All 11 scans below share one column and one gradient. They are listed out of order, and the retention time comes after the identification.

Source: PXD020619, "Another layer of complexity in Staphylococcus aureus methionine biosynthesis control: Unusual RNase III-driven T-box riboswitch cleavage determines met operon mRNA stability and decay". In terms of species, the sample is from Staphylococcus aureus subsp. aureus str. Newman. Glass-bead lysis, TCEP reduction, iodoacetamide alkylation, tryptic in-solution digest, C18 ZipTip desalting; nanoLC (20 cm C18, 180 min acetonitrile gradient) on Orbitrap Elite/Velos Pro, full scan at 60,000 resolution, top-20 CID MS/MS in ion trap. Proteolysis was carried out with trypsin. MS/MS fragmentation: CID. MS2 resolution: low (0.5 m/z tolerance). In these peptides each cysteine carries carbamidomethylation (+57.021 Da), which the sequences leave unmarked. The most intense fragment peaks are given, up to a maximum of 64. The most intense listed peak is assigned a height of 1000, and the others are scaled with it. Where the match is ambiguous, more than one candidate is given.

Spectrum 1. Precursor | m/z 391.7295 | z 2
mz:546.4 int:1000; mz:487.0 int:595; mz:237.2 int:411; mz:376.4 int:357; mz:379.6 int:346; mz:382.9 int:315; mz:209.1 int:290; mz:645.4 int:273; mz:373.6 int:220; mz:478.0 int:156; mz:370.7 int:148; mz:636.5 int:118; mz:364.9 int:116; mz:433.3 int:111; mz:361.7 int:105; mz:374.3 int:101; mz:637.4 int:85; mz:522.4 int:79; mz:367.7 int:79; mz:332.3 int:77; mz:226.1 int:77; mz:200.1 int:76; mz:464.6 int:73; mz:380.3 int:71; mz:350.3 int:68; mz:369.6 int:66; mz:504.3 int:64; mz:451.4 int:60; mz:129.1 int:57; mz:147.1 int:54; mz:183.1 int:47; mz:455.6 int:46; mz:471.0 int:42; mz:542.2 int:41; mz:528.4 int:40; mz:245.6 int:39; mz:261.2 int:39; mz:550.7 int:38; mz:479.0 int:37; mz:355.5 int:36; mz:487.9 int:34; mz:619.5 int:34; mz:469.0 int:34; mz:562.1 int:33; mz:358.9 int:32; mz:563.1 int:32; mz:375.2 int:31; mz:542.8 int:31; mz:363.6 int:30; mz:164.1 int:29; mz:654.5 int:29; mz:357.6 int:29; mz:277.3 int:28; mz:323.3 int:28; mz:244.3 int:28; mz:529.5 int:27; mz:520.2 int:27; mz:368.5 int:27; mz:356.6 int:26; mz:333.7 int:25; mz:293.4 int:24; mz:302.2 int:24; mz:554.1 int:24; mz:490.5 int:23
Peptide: HVITANK [0.99]
Peak assignments: 546.4 y5, 237.2 b2, 382.9 parent-H2O²⁺, 209.1 a2, 645.4 y6, 636.5 b6, 433.3 y4, 522.4 b5, 350.3 b3, 504.3 b5-H2O, 451.4 b4, 147.1 y1, 528.4 y5-H2O, 261.2 y2, 619.5 b6-NH3
Elution time: 12.3 minutes

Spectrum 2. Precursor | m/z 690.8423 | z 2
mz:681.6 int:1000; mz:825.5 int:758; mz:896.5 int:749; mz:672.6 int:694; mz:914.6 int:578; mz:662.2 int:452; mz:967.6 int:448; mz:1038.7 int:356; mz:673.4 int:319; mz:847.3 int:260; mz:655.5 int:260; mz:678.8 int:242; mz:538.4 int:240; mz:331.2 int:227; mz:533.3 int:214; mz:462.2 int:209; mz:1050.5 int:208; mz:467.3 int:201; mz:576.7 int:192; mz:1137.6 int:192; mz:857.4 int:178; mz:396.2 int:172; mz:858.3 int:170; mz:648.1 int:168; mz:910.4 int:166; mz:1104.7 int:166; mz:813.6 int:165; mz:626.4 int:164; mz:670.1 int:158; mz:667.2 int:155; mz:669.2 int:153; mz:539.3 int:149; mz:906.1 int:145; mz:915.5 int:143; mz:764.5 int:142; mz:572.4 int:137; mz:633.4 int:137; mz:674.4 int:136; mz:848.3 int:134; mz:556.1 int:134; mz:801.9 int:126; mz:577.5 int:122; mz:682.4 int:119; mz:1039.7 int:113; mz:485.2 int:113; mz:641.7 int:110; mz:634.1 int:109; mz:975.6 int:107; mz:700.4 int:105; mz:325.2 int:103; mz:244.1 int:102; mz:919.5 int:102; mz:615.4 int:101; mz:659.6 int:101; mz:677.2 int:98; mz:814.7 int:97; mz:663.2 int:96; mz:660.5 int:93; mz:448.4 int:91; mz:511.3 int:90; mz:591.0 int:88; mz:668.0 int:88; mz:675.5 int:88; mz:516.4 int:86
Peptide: ENVAAAYEASLSR [0.99]
Peak assignments: 681.6 parent-H2O²⁺, 825.5 y7, 896.5 y8, 662.2 y6, 967.6 y9, 1038.7 y10, 538.4 b6-H2O, 533.3 y5, 462.2 y4, 467.3 b5-H2O, 1137.6 y11, 396.2 b4-H2O, 626.4 y12²⁺, 1039.7 y10 iso1, 485.2 b5, 325.2 b3-H2O, 244.1 b2, 919.5 b9, 663.2 y6 iso1
Elution time: 73.5 minutes

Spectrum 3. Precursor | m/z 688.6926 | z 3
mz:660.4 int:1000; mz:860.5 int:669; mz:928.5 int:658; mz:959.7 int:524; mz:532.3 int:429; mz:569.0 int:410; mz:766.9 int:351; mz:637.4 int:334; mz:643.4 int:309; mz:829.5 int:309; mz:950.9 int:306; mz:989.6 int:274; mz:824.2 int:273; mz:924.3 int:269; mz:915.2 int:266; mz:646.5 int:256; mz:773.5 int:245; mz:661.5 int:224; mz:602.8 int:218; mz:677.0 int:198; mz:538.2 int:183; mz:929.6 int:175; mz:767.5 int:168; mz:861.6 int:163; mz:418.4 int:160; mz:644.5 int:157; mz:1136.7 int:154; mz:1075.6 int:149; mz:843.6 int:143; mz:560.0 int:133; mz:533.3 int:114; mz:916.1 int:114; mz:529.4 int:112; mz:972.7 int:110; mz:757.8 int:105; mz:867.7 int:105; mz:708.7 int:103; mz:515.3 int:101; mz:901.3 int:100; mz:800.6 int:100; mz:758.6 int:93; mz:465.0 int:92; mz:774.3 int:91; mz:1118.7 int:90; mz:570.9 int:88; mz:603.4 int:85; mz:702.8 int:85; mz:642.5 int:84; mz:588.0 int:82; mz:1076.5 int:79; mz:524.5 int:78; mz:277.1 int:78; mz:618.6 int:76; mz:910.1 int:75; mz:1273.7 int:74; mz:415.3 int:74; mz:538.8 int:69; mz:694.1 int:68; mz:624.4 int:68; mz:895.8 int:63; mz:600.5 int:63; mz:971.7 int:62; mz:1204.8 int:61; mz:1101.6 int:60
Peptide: KEAGSAVDAVFESIQNSLAK [0.99]
Peak assignments: 660.4 y6, 860.5 y8, 928.5 b10, 959.7 b19²⁺, 532.3 y5, 569.0 y10²⁺, 766.9 b15²⁺, 637.4 b13-H2O²⁺, 643.4 b7, 829.5 b9, 989.6 y9, 824.2 b16²⁺, 924.3 b18²⁺, 915.2 b18-H2O²⁺, 646.5 b13²⁺, 773.5 y7, 661.5 y6 iso1, 602.8 b12²⁺, 538.2 b11²⁺, 929.6 b10 iso1, 861.6 y8 iso1, 418.4 y4, 644.5 b7 iso1, 1136.7 y10, 1075.6 b11, 843.6 y8-NH3, 560.0 y10-H2O²⁺, 533.3 y5 iso1, 529.4 b11-H2O²⁺, 867.7 b17²⁺, 465.0 b10²⁺, 774.3 y7 iso1, 642.5 y6-H2O, 1076.5 b11 iso1, 618.6 y11²⁺, 1273.7 b13-H2O, 415.3 b9²⁺, 694.1 b14-H2O²⁺, 1204.8 b12
Elution time: 129.8 minutes

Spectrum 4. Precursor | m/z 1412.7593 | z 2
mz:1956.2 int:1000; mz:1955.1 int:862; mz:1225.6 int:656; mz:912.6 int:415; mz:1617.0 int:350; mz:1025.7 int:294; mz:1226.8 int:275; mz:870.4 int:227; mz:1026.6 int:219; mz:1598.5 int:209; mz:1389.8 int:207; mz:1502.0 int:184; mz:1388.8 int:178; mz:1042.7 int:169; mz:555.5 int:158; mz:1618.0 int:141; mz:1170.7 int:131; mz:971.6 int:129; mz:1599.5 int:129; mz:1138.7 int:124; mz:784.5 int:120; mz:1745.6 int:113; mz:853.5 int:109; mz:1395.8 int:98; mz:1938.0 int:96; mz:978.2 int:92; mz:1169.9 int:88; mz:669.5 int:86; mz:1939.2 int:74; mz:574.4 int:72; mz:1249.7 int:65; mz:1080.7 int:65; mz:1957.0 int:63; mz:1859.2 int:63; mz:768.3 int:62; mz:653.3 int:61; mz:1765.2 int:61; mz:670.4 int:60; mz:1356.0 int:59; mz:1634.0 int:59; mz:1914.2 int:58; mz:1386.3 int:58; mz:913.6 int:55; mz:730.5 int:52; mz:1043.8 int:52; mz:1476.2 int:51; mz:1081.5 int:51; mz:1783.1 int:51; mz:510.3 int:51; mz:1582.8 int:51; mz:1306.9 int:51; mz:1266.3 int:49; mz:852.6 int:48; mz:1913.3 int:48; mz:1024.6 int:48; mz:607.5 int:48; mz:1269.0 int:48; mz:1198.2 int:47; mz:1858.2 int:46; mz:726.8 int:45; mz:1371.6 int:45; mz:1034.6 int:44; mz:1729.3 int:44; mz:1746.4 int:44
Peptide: LNVDIDSLPLQDLYSIIQDNPGLLR [0.99]
Peak assignments: 1956.2 y17 iso1, 1955.1 y17, 1225.6 y11, 912.6 y8, 1617.0 y14, 1025.7 y9, 1226.8 y11 iso1, 870.4 b8, 1026.6 y9 iso1, 1502.0 y13, 1388.8 y12, 555.5 y5 or b5, 1618.0 y14 iso1, 1138.7 y10, 784.5 y7, 853.5 b8-NH3, 978.2 y17²⁺, 669.5 y6, 1249.7 y22²⁺, 1080.7 b10, 1859.2 y16 iso1, 653.3 b6-NH3, 670.4 b6, 913.6 y8 iso1, 1783.1 b16-NH3, 1582.8 b14-NH3, 852.6 b8-H2O, 1858.2 y16, 1034.6 y18²⁺
Elution time: 147.8 minutes

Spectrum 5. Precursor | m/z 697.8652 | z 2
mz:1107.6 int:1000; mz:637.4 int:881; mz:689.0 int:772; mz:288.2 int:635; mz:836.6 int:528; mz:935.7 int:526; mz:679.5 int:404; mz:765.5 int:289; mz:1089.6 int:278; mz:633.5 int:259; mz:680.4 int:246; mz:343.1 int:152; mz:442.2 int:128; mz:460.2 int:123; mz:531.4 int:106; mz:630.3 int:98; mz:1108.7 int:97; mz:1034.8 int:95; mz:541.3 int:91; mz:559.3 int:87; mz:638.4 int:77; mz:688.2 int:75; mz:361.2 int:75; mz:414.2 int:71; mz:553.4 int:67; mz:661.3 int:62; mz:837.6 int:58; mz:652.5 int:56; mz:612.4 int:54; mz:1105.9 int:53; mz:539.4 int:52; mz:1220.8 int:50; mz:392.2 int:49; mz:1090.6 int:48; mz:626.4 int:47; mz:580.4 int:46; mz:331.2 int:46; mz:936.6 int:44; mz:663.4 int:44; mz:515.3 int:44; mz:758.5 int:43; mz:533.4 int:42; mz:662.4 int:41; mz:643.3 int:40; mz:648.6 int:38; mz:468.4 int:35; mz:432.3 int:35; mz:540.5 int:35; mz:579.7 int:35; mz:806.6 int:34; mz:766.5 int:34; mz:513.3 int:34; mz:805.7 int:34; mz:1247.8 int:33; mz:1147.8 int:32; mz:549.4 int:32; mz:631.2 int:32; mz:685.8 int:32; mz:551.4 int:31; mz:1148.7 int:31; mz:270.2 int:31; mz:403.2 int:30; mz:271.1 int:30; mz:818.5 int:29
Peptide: ECAVVAKPHDIR [0.99]
Peak assignments: 1107.6 b10, 637.4 y5, 689.0 parent-H2O²⁺, 288.2 y2, 836.6 y7, 935.7 y8, 765.5 y6, 1089.6 b10-H2O, 633.5 y11²⁺, 343.1 b3-H2O, 442.2 b4-H2O, 460.2 b4, 531.4 a5, 630.3 b6, 1108.7 b10 iso1, 1034.8 y9, 541.3 b5-H2O, 559.3 b5, 638.4 y5 iso1, 361.2 b3, 553.4 y10²⁺, 612.4 b6-H2O, 1220.8 b11, 936.6 y8 iso1, 758.5 b7, 468.4 y8²⁺, 432.3 a4, 766.5 y6 iso1, 1247.8 y11-H2O, 631.2 b6 iso1, 270.2 y2-H2O, 403.2 y3, 818.5 y7-H2O
Elution time: 29.2 minutes

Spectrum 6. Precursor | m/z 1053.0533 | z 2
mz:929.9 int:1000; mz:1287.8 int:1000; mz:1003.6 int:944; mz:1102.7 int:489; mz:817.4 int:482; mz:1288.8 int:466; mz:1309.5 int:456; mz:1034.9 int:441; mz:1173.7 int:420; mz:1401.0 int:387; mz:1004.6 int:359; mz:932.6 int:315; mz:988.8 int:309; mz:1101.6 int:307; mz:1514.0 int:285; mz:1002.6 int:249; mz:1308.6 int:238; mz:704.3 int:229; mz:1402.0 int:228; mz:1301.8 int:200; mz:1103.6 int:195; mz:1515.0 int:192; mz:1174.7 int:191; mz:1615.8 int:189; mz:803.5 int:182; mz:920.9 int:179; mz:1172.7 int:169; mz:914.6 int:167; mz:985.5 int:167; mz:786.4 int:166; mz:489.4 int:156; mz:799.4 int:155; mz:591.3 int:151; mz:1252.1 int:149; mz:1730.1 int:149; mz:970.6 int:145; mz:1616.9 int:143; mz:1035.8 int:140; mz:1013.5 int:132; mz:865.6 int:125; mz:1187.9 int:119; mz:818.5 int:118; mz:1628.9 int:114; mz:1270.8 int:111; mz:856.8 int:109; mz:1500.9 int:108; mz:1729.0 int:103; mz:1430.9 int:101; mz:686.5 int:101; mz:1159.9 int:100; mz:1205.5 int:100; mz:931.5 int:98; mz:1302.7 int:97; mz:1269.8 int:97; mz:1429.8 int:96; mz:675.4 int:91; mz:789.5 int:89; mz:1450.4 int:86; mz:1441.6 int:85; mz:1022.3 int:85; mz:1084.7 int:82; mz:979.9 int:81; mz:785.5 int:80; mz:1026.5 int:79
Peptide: M(ox)NKTDLVNAVAEQADLTKK [0.99]
Peak assignments: 1287.8 y12, 1003.6 y9, 1102.7 y10, 1288.8 y12 iso1, 1173.7 y11, 1004.6 y9 iso1, 932.6 y8, 1103.6 y10 iso1, 1174.7 y11 iso1, 803.5 y7, 914.6 b8-H2O or y8-H2O, 489.4 y4, 865.6 b16²⁺, 818.5 b7, 1430.9 b13, 1269.8 y12-H2O, 675.4 y6, 1084.7 b10-H2O or y10-H2O, 785.5 y7-H2O
Elution time: 99.2 minutes

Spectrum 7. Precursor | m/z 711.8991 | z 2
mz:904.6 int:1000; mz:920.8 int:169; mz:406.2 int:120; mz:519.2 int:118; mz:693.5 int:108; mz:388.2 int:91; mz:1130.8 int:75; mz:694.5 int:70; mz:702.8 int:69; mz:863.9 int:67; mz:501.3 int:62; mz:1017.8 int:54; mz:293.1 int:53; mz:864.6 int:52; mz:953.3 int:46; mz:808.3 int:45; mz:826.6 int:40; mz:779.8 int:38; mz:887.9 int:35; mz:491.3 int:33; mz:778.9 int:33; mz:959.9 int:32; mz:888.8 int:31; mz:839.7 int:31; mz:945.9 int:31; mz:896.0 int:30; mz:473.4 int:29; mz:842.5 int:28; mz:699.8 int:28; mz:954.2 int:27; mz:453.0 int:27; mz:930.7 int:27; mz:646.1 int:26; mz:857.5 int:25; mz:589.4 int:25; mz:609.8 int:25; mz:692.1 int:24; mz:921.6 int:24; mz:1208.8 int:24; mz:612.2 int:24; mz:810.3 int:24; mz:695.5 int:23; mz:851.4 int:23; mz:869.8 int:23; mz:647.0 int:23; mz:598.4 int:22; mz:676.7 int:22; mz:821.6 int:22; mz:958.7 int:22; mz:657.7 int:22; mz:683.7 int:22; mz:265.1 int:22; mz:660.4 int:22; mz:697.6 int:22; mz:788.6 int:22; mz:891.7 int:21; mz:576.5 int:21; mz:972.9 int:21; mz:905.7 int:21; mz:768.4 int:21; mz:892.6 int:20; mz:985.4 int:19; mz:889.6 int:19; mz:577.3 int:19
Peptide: EYLIPYIADVVK [0.99]
Peak assignments: 904.6 y8, 406.2 b3, 519.2 b4, 388.2 b3-H2O, 1130.8 y10, 501.3 b4-H2O, 293.1 b2, 491.3 a4, 598.4 b5-H2O, 265.1 a2, 905.7 y8 iso1
Elution time: 131.1 minutes

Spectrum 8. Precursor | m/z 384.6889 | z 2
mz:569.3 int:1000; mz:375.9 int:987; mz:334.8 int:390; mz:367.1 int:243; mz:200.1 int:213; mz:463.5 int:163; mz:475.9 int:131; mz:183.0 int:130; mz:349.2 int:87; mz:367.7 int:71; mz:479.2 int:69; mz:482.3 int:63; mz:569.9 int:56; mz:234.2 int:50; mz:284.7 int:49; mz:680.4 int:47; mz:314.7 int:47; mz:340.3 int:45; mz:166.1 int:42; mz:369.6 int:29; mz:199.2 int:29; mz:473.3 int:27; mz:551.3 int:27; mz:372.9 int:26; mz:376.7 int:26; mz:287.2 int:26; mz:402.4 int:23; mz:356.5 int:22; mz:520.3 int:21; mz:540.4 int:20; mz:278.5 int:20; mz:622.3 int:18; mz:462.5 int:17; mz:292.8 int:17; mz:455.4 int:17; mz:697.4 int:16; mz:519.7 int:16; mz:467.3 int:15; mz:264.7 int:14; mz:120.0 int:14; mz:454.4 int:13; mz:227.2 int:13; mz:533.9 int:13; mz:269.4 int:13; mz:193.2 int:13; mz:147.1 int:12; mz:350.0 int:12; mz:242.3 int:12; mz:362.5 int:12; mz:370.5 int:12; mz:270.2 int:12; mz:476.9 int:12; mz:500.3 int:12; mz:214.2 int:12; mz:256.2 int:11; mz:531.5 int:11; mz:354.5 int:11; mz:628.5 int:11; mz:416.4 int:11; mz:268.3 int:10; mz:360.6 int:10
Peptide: AQSFGMK [0.99]
Peak assignments: 569.3 y5, 375.9 parent-H2O²⁺, 200.1 b2, 183.0 b2-NH3, 349.2 y6²⁺, 482.3 y4, 680.4 y6-NH3, 473.3 b5-H2O, 551.3 y5-H2O, 287.2 b3
Elution time: 29.3 minutes

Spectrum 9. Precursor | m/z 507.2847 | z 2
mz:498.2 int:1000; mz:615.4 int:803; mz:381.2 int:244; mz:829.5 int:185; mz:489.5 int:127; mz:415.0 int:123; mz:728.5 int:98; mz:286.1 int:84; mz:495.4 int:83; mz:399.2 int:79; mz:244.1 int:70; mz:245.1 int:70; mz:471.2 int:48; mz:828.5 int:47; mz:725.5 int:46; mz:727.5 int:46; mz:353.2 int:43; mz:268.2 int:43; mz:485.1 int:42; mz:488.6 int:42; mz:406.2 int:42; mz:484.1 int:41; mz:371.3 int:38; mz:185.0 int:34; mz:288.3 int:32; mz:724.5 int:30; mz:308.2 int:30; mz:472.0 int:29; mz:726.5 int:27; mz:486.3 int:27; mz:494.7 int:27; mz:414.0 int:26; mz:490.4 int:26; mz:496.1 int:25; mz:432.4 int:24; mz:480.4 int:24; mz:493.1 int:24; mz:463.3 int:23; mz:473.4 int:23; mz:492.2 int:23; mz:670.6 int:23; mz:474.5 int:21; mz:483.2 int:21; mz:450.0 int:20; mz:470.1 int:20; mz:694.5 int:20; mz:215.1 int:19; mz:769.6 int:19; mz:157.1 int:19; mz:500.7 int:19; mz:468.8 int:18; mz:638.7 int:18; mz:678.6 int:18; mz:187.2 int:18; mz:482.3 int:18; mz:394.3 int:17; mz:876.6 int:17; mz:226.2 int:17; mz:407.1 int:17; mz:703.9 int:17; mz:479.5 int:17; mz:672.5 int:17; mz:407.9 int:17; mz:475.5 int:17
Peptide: ALTIPENQK [0.95]
Peak assignments: 498.2 parent-H2O²⁺, 615.4 y5, 381.2 b4-H2O, 829.5 y7, 415.0 y7²⁺, 728.5 y6, 286.1 b3, 399.2 b4, 268.2 b3-H2O, 308.2 y5²⁺
Elution time: 42.1 minutes

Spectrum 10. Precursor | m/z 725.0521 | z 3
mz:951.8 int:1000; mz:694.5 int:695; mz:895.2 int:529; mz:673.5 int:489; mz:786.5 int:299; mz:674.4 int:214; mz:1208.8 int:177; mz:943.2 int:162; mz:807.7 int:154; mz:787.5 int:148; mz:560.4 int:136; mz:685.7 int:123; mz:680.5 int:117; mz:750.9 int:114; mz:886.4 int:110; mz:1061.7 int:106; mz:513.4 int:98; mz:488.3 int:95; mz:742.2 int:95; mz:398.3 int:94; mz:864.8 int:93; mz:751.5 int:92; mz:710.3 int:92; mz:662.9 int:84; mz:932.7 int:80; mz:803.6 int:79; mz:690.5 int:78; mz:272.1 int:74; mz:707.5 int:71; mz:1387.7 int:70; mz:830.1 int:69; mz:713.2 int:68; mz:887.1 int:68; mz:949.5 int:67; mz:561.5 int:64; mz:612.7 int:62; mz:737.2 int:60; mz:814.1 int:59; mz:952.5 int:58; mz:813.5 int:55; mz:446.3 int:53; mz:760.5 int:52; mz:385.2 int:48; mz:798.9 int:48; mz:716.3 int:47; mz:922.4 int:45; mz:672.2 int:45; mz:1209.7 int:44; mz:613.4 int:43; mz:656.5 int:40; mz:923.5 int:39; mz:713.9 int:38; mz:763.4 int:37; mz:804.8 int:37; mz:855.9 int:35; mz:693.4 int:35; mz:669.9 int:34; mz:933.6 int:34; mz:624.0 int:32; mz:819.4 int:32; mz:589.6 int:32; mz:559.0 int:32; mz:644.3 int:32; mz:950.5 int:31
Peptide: DGVIYTHPINNYILNGITR [0.99]
Peak assignments: 951.8 y16²⁺, 694.5 y12²⁺ or b12²⁺, 895.2 y15²⁺, 673.5 y6, 786.5 y7 or b7, 674.4 y6 iso1, 807.7 b14²⁺, 560.4 y5, 750.9 b13²⁺, 886.4 y15-H2O²⁺ or y15-NH3²⁺, 864.8 b15²⁺, 272.1 b3, 561.5 y5 iso1, 813.5 y14²⁺, 446.3 y4, 385.2 b4, 656.5 y6-NH3, 589.6 y10²⁺
Elution time: 105.6 minutes

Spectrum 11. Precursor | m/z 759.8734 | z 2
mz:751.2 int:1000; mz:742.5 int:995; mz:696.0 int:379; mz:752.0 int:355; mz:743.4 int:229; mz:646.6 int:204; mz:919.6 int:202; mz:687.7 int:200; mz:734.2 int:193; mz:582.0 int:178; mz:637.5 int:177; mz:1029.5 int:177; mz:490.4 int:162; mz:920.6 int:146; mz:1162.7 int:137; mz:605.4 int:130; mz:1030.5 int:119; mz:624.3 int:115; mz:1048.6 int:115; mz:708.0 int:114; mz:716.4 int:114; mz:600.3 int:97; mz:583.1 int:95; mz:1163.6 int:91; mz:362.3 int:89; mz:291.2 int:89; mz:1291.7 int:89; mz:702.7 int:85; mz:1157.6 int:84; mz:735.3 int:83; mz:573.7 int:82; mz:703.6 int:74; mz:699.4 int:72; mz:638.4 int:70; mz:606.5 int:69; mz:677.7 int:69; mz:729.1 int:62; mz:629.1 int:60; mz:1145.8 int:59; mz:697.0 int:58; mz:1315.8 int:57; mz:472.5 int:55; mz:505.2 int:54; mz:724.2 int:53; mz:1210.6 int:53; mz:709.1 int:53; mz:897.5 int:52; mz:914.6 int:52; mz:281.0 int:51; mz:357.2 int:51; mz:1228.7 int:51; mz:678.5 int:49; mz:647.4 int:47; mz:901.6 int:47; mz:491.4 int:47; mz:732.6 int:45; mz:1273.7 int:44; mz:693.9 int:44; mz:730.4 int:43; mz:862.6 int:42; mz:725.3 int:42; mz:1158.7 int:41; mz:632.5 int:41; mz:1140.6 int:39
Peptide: NLENEGKEDKASGK [0.99]
Peak assignments: 751.2 parent-H2O²⁺, 646.6 y12²⁺, 919.6 y9, 734.2 y7, 582.0 y11²⁺, 637.5 y12-H2O²⁺, 1029.5 b9, 490.4 y5, 920.6 y9 iso1, 1162.7 y11, 605.4 y6, 1030.5 b9 iso1, 1048.6 y10, 716.4 y7-H2O, 600.3 b5, 1163.6 y11 iso1, 362.3 y4, 291.2 y3, 1291.7 y12, 1157.6 b10, 735.3 y7 iso1, 1315.8 b12, 1210.6 b11-H2O, 897.5 b8-NH3, 914.6 b8, 357.2 b3, 1228.7 b11, 901.6 y9-H2O, 491.4 y5 iso1, 1273.7 y12-H2O, 862.6 y8, 1158.7 b10 iso1, 1140.6 b10-NH3
Elution time: 15.6 minutes